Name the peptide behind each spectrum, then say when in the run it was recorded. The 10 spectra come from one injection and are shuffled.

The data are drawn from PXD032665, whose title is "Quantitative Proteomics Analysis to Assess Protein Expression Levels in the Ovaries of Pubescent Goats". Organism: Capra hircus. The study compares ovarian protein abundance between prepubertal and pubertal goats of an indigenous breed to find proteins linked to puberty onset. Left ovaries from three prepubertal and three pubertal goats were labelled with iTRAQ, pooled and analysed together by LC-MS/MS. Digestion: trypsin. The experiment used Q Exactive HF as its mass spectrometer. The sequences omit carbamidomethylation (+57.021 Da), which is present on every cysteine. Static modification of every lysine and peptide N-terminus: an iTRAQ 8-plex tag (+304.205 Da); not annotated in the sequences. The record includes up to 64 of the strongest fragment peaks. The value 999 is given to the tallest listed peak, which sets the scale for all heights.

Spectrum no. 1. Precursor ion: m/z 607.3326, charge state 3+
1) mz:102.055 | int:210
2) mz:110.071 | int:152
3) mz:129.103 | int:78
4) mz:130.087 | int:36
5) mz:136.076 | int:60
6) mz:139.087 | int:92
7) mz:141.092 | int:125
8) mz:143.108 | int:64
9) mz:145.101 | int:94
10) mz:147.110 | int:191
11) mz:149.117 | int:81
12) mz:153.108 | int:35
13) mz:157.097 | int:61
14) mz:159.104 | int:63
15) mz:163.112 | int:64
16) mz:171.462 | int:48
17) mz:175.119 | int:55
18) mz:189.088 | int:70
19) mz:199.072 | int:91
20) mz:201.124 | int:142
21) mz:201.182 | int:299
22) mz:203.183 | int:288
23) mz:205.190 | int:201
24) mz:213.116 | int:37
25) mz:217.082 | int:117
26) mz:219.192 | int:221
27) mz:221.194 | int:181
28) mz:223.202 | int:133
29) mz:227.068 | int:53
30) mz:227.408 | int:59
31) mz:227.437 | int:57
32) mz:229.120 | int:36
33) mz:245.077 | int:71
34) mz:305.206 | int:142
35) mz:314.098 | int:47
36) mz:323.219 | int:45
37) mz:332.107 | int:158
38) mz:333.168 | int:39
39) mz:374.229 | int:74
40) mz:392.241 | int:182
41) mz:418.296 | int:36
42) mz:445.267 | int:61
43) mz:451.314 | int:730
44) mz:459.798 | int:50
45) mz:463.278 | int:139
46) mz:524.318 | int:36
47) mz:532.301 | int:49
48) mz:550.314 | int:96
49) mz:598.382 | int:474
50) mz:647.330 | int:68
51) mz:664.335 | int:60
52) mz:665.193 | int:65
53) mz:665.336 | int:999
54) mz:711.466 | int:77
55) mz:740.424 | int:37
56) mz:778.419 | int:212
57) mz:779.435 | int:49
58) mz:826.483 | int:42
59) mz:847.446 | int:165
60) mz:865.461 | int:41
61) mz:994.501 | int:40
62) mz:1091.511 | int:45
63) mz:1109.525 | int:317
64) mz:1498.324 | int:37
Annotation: 451.314 y1 +K, 598.382 y2 +F, 711.466 y3 +L, 826.483 y4 +D, 392.241 b1 +S, 463.278 b2 +A, 550.314 b3 +S, 665.336 b4 +D, 778.419 b5 +L, 865.461 b6 +S, 994.501 b7 +E, 1109.525 b8 +D, 445.267 b2-H2O, 532.301 b3-H2O, 647.330 b4-H2O, 847.446 b6-H2O, 1091.511 b8-H2O, 199.072 internal SE-H2O, 201.124 internal LS, 217.082 internal SE, 245.077 internal ED, 314.098 internal SED-H2O, 332.107 internal SED, 102.055 immonium E
Putative peptide: SASDLSEDLFK (99%)
Retention time: 43.9 min

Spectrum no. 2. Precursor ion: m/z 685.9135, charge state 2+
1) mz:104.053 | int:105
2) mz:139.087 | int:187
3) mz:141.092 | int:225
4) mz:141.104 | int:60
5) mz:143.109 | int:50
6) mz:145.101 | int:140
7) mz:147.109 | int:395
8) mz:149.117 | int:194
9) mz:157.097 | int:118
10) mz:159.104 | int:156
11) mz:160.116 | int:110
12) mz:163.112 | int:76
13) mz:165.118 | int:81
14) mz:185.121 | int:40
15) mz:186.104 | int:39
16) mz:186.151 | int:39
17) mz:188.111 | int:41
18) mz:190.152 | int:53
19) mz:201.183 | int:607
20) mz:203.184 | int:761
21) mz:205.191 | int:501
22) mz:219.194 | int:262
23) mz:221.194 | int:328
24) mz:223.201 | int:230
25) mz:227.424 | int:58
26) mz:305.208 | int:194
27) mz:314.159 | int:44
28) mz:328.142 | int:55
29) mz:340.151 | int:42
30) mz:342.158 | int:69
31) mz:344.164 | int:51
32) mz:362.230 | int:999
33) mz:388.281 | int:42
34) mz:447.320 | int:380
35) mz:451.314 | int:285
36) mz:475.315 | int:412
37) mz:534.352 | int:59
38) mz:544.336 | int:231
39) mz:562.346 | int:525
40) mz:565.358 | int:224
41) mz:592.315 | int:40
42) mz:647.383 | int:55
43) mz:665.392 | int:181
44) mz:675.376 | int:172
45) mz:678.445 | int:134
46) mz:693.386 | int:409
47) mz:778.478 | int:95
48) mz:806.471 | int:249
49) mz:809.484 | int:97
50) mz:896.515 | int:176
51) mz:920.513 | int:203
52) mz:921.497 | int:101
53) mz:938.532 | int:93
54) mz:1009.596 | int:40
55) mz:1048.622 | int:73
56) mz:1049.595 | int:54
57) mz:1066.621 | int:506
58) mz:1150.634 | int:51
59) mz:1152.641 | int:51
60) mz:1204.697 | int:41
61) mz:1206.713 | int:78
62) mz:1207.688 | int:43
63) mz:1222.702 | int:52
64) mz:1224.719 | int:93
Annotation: 451.314 y1 +K, 565.358 y2 +N, 678.445 y3 +L, 809.484 y4 +M, 896.515 y5 +S, 1009.596 y6 +I, 362.230 b1 +G, 475.315 b2 +I, 562.346 b3 +S, 693.386 b4 +M, 806.471 b5 +L, 920.513 b6 +N, 544.336 b3-H2O, 675.376 b4-H2O, 447.320 a2, 534.352 a3, 665.392 a4, 778.478 a5, 104.053 immonium M
Putative peptide: GISMLNK (99%)
Retention time: 36.7 min

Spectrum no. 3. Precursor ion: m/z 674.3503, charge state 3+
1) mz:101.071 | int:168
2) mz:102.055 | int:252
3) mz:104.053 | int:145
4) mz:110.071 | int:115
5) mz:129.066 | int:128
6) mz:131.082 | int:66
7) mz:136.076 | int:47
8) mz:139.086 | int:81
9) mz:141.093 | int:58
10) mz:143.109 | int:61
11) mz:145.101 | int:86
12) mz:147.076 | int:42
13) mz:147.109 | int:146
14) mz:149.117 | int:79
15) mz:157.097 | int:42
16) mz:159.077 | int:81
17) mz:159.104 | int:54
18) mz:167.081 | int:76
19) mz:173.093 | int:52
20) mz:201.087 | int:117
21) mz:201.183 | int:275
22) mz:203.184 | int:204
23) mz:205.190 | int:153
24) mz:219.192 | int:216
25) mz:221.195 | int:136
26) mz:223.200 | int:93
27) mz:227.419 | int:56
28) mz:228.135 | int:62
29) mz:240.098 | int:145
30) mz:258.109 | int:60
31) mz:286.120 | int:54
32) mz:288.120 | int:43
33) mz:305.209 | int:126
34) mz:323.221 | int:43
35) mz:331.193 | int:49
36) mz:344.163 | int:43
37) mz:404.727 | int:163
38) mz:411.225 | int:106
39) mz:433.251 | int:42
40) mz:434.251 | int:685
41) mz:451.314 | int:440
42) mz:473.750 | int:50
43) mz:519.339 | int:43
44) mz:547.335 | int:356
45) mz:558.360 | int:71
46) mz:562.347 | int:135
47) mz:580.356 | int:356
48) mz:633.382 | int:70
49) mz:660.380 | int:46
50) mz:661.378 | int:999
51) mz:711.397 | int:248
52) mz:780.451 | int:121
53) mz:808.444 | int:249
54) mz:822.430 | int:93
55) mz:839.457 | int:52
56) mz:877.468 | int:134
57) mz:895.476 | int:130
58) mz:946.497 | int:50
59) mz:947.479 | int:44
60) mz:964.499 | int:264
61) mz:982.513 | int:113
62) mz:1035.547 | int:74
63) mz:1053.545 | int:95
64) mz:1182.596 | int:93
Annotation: 451.314 y1 +K, 580.356 y2 +E, 711.397 y3 +M, 839.457 y4 +Q, 434.251 b1 +E, 547.335 b2 +L, 661.378 b3 +N, 808.444 b4 +F, 895.476 b5 +S, 982.513 b6 +S, 1053.545 b7 +A, 1182.596 b8 +E, 562.347 y2-H2O, 822.430 y4-NH3, 411.225 y4-H2O(2+), 877.468 b5-H2O, 964.499 b6-H2O, 519.339 a2, 633.382 a3, 780.451 a4, 131.082 internal SA-CO, 159.077 internal SA, 173.093 internal AE-CO, 201.087 internal AE, 228.135 internal LN, 240.098 internal EQ-H2O, 258.109 internal EQ, 288.120 internal SAE, 101.071 immonium Q, 102.055 immonium E, 104.053 immonium M, 305.209 tag ion
Putative peptide: ELNFSSAEQMEK (99%)
Retention time: 39.5 min

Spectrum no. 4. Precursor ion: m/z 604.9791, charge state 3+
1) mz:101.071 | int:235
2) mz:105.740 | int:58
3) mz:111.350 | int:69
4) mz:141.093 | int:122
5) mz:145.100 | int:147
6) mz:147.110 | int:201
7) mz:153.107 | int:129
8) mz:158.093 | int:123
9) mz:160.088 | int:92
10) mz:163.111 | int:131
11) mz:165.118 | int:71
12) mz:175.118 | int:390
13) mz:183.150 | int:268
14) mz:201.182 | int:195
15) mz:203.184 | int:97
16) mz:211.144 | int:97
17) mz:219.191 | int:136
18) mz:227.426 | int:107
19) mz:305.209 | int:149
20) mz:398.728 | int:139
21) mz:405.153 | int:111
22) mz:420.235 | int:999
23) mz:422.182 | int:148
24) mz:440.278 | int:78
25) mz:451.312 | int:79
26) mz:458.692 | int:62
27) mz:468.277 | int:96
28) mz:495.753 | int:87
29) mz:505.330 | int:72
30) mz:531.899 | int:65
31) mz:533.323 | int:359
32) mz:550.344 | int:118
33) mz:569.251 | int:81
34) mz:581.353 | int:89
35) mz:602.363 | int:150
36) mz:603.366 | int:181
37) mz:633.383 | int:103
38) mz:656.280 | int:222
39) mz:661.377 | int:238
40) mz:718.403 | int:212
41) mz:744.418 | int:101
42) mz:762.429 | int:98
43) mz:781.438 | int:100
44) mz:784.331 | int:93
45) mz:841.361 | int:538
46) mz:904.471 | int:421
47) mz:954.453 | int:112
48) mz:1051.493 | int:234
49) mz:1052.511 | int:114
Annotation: 175.118 y1 +R, 422.182 y3 +SC, 569.251 y4 +F, 656.280 y5 +S, 784.331 y6 +Q, 841.361 y7 +G, 954.453 y8 +L, 1051.493 y9 +P, 420.235 b1 +D, 533.323 b2 +L, 661.377 b3 +Q, 762.429 b4 +T, 158.093 y1-NH3, 405.153 y3-NH3, 744.418 b4-H2O, 505.330 a2, 633.383 a3, 183.150 internal PL-CO, 211.144 internal PL, 101.071 immonium Q
Putative peptide: DLQTPLGQSFSCR (99%)
Retention time: 41.0 min

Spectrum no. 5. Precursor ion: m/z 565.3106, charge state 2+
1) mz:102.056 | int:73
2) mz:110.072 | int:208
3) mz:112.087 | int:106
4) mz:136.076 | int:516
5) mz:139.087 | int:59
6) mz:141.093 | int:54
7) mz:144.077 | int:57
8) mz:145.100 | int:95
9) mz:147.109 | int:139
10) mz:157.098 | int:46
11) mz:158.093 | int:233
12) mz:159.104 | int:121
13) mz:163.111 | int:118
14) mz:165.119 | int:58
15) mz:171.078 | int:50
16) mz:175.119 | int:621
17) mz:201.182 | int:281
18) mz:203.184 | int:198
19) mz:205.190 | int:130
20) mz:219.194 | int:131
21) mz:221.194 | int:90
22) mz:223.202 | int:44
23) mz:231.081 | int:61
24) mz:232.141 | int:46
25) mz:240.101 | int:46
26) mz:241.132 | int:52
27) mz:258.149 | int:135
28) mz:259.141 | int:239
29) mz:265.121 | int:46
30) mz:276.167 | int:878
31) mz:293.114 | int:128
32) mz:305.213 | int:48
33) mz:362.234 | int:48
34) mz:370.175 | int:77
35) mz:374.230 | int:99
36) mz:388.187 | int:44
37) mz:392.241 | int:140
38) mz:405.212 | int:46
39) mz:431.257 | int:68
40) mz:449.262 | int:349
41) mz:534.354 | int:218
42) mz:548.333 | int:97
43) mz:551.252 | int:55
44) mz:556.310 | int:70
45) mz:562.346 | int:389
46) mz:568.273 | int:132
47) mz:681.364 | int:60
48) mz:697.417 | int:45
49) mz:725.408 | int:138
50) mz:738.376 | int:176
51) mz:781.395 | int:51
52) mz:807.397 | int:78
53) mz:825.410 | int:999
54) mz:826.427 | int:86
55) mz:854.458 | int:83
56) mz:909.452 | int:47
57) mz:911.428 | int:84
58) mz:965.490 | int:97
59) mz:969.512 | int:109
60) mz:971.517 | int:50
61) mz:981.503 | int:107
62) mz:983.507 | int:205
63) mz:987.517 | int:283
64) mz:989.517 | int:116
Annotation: 175.119 y1 +R, 276.167 y2 +T, 405.212 y3 +E, 568.273 y4 +Y, 681.364 y5 +I, 738.376 y6 +G, 392.241 b1 +S, 449.262 b2 +G, 562.346 b3 +I, 725.408 b4 +Y, 854.458 b5 +E, 158.093 y1-NH3, 259.141 y2-NH3, 388.187 y3-NH3, 551.252 y4-NH3, 431.257 b2-H2O, 534.354 a3, 697.417 a4, 556.310 prec-H2O(2+), 265.121 internal YE-CO, 293.114 internal YE, 102.056 immonium E, 112.087 immonium R-NH3, 136.076 immonium Y, 305.213 tag ion
Putative peptide: SGIYETR (99%)
Retention time: 24.5 min

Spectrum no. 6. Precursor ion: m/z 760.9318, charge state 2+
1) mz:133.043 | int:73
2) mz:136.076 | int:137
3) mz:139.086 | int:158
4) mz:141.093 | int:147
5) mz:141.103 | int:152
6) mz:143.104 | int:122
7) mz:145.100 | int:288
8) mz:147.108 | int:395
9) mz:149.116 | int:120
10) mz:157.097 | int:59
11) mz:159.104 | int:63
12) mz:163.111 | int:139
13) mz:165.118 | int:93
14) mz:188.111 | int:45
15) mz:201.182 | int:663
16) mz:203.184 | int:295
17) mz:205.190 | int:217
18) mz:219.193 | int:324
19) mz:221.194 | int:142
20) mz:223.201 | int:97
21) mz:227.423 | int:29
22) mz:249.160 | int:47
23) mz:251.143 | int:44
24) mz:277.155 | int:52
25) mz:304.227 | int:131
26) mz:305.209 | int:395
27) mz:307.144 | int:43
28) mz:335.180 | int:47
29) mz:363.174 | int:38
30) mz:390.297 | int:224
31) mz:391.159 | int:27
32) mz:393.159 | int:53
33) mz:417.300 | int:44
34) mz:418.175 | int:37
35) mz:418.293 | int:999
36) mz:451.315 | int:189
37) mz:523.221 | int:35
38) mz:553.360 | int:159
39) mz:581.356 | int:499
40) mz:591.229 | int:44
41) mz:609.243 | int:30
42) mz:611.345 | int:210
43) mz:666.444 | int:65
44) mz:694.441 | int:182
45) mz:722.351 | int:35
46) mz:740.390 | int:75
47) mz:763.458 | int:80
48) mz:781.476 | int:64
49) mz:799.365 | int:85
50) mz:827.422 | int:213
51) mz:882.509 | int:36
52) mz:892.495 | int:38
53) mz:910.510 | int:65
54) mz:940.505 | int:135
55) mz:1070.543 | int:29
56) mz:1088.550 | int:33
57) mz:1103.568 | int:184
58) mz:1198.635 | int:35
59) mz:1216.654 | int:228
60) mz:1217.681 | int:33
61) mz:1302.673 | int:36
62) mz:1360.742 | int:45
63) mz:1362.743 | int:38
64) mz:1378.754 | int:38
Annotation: 451.315 y1 +K, 611.345 y2 +C, 740.390 y3 +E, 827.422 y4 +S, 940.505 y5 +L, 1103.568 y6 +Y, 418.293 b1 +I, 581.356 b2 +Y, 694.441 b3 +L, 781.476 b4 +S, 910.510 b5 +E, 1070.543 b6 +C, 763.458 b4-H2O, 892.495 b5-H2O, 390.297 a1, 553.360 a2, 666.444 a3, 133.043 immonium C(cam), 136.076 immonium Y, 305.209 tag ion
Putative peptide: IYLSECK (99%)
Retention time: 35.9 min

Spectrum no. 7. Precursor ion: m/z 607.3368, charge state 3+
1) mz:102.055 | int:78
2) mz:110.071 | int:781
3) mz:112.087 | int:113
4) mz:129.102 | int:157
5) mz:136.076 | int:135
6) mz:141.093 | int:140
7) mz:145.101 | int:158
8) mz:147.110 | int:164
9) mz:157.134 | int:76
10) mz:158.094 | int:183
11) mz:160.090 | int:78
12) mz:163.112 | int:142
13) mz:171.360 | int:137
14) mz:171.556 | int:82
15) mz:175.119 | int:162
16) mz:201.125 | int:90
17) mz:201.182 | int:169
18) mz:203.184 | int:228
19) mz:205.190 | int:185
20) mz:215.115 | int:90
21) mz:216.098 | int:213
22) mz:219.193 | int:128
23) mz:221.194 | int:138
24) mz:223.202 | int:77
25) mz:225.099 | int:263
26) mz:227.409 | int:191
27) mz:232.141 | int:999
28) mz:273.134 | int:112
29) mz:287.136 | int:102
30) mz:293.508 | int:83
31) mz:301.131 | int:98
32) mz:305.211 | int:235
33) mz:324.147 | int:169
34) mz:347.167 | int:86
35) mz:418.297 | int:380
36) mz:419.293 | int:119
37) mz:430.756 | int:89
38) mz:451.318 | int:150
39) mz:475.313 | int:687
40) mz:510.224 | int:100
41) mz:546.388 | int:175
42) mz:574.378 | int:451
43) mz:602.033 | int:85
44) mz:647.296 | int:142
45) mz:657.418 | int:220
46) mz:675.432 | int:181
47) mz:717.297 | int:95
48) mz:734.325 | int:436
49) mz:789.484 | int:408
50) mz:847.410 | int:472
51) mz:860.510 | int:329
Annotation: 175.119 y1 +R, 232.141 y2 +G, 347.167 y3 +D, 510.224 y4 +Y, 647.296 y5 +H, 324.147 y5(2+), 734.325 y6 +S, 847.410 y7 +I, 418.297 b1 +L, 475.313 b2 +G, 574.378 b3 +V, 675.432 b4 +T, 789.484 b5 +N, 860.510 b6 +A, 158.094 y1-NH3, 215.115 y2-NH3, 717.297 y6-NH3, 657.418 b4-H2O, 546.388 a3, 201.125 internal VT, 216.098 internal TN, 225.099 internal SH, 273.134 internal HY-CO, 287.136 internal TNA, 301.131 internal HY, 110.071 immonium H, 112.087 immonium R-NH3, 136.076 immonium Y, 305.211 tag ion
Putative peptide: LGVTNAIISHYDGR (99%)
Retention time: 45.7 min

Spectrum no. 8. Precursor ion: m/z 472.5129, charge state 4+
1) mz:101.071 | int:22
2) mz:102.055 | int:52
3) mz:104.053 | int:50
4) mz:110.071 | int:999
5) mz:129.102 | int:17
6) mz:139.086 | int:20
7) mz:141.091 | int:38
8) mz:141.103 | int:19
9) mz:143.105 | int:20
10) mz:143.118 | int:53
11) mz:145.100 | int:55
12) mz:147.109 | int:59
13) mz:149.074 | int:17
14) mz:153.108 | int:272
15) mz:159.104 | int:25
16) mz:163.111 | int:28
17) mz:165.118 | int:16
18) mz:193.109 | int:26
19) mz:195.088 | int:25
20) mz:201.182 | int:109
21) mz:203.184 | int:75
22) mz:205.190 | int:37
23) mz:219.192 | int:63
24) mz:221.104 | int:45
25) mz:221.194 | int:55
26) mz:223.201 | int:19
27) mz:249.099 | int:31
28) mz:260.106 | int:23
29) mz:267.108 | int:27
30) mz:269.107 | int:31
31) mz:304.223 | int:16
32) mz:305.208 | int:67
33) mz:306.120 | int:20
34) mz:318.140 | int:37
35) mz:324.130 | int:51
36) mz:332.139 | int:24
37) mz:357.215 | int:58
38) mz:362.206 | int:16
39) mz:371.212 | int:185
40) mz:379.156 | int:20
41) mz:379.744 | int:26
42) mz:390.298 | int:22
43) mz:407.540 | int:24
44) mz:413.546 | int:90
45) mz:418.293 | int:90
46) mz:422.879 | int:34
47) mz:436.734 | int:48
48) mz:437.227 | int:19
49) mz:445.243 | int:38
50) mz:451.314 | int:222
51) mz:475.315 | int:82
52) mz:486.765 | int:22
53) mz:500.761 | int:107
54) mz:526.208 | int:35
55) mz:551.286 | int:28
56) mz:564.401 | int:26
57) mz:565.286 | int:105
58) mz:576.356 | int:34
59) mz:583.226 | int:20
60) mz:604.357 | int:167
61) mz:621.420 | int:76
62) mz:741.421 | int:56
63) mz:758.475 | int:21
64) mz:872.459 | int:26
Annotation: 451.314 y1 +K, 564.401 y2 +I, 621.420 y3 +G, 758.475 y4 +H, 379.744 y4(2+), 418.293 b1 +I, 475.315 b2 +G, 604.357 b3 +E, 741.421 b4 +H, 371.212 b4(2+), 872.459 b5 +M, 436.734 b5(2+), 500.761 b6(2+) +Q, 565.286 b7(2+) +E, 422.879 b8(3+) +H, 362.206 b4-H2O(2+), 390.298 a1, 576.356 a3, 195.088 internal HG, 249.099 internal EH-H2O, 260.106 internal MQ, 267.108 internal EH, 269.107 internal HM, 306.120 internal GEH-H2O, 324.130 internal GEH, 526.208 internal EHMQ, 101.071 immonium Q, 102.055 immonium E, 104.053 immonium M, 110.071 immonium H
Putative peptide: IGEHMQEHGIK (99%)
Retention time: 27.3 min

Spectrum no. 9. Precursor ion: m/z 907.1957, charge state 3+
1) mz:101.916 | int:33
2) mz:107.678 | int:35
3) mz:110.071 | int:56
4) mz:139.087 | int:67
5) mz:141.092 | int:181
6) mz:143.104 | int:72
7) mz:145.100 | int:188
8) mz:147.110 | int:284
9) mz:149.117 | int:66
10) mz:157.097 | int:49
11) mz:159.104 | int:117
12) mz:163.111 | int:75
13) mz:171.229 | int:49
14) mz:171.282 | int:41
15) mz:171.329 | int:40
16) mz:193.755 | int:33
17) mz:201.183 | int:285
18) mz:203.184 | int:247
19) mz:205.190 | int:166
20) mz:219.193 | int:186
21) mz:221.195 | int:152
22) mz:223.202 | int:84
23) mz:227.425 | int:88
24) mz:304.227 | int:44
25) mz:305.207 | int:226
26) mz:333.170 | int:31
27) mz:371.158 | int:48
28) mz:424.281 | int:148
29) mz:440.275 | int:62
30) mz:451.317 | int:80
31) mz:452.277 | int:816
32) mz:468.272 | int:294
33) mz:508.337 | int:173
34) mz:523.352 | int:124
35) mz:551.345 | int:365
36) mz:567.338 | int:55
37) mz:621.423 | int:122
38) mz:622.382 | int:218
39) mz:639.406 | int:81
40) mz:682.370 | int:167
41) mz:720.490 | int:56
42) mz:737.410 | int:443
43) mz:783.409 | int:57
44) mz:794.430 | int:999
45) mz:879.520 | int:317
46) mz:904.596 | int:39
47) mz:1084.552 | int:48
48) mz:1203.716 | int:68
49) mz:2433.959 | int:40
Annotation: 451.317 y1 +K, 508.337 y2 +G, 621.423 y3 +L, 720.490 y4 +V, 904.596 y6 +AL, 1203.716 y9 +PSD, 468.272 b1 +Y, 567.338 b2 +V, 682.370 b3 +D, 783.409 b4 +T, 1084.552 b7 +PFG, 440.275 a1
Putative peptide: YVDTPFGKPSDALVLGK (99%)
Retention time: 47.4 min

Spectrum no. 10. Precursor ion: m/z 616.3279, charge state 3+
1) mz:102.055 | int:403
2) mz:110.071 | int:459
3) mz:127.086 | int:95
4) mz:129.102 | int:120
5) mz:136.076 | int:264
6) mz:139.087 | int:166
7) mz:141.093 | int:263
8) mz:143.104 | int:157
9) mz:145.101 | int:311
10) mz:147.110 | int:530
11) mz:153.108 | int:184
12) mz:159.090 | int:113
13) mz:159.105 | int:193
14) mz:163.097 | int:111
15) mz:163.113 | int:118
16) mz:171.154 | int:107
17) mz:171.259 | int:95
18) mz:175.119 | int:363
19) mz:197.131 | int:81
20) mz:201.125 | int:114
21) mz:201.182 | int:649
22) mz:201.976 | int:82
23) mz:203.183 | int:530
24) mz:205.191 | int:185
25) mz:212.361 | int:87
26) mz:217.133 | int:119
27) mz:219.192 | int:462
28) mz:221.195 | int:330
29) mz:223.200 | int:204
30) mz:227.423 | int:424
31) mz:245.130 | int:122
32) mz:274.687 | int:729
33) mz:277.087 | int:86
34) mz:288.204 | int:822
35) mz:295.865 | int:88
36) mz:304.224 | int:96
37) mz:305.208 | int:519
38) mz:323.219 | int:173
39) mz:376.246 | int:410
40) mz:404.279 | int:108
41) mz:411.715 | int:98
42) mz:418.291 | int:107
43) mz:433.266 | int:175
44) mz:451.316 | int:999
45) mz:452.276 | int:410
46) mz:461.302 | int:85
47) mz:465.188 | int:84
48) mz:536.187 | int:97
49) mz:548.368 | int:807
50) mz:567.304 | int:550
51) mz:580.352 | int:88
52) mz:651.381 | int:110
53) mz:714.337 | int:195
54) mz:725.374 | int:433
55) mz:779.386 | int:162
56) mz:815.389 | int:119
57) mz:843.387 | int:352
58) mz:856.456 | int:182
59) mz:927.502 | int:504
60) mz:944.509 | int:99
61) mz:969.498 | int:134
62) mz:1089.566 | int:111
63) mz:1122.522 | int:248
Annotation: 451.316 y1 +K, 548.368 y2 +P, 274.687 y2(2+), 452.276 b1 +F, 567.304 b2 +D, 714.337 b3 +M(ox), 843.387 b4 +E, 779.386 b4-CH4SO, 1122.522 b7-CH4SO, 815.389 a4, 102.055 immonium E, 305.208 tag ion
Putative peptide: FDM(ox)ELDDLPK (99%)
Retention time: 45.2 min